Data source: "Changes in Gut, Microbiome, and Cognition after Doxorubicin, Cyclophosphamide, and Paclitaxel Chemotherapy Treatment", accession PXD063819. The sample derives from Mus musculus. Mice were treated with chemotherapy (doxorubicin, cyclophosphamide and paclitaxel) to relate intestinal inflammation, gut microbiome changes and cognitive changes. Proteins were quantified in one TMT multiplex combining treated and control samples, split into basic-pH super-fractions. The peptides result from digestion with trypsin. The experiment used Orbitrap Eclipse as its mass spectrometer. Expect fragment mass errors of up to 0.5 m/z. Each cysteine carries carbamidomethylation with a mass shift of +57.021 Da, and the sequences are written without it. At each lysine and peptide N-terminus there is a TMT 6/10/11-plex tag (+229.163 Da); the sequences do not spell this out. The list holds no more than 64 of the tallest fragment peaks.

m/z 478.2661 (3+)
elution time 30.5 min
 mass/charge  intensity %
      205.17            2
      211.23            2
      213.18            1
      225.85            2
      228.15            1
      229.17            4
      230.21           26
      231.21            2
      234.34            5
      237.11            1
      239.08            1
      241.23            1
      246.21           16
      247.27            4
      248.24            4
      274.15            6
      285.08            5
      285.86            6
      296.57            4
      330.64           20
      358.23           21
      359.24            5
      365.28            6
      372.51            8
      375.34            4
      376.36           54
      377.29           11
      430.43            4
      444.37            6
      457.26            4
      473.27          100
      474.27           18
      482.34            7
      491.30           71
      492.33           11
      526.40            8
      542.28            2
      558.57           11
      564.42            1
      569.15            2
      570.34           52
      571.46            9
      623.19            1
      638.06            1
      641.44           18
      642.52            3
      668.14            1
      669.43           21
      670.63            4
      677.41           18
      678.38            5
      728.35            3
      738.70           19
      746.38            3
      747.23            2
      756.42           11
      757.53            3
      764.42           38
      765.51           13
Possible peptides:
* QDPVSWDK (very high, 99%)
PTMs: only the fixed ones; Chemical formula: C59[13C]8H103N13[15N]2O19; Precursor mass error: +0.1 ppm; Share of listed intensity explained: 66%; Protein match: Sucrase-isomaltase, intestinal (Mgam, A0A571BF69); Protein positions: 1566-1573; Measured neutral mass: 1431.776 Da
Explained peaks: b2 (473.27); y2 (491.30); y1 (376.36); b3 (570.34); y4 (764.42); b4 (669.43); b1 (358.23); y3 (677.41); y2^2 (246.21); y4 13C (765.51); y2 13C (492.33); y1 13C (377.29); b5 (756.42); b3 13C (571.46); y3 13C (678.38); y4-H2O (746.38); b5 13C (757.53); a3 (542.28); y4-H2O 13C (747.23)